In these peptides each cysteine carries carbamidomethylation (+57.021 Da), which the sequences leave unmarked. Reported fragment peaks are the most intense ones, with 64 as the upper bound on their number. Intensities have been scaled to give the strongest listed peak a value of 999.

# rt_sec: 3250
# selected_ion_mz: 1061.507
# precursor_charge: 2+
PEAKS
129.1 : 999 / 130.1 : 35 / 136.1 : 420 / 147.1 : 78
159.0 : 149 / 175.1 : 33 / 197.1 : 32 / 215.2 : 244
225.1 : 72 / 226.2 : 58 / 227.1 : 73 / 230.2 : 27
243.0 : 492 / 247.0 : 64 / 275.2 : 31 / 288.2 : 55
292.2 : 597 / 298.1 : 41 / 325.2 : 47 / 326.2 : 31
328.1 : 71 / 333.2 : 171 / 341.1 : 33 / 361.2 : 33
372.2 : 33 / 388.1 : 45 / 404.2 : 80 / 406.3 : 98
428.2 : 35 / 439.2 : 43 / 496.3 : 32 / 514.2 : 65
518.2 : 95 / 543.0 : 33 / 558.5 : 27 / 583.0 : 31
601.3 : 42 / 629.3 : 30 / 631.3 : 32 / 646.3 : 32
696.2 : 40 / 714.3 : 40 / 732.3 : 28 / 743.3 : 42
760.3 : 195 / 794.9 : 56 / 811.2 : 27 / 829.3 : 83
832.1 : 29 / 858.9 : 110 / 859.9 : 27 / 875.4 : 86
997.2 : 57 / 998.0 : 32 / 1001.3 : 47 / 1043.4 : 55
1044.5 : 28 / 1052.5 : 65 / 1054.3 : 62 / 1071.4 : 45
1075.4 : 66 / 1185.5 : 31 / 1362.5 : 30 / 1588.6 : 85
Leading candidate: ELYKPETGESLDNQNAWK
How sure: very high
Mods: none; Theoretical neutral mass: 2121.0015 Da; Matched intensity: 62%; Bond coverage: 11 of 17; Source protein: Uncharacterized protein (SPN3US_0249, G5DEZ2); Location: 46-63; Species: Salmonella phage; Precursor neutral mass: 2120.999 Da; Order not fixed by the main ion series: E1-L2, E6-E9, S10-L11, D12-N13
Peak identities:
- y1, 147.1
- y2, 333.2
- y3, 404.2
- y4, 518.2
- y5, 646.3
- y7, 875.4
- y9, 1075.4
- y14, 1588.6
- y14++, 794.9
- y15++, 858.9
- b2, 243.0
- b3, 406.3
- b5, 631.3
- y1-H2O, 129.1
- b2-H2O, 225.1
- b3-H2O, 388.1
- a2, 215.2
- a6, 732.3
- y6 or b6, 760.3
- precursor-H2O++, 1052.5
- imm Y, 136.1
- imm W, 159.0

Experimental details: The sample derives from Salmonella phage SPN3US. Experimental condition: material: cells; medium: M9CA medium with glucose. Cleavage enzyme: trypsin. Instrument used: Orbitrap Fusion Lumos. Fragment masses are of low resolution, good to about 0.5 m/z.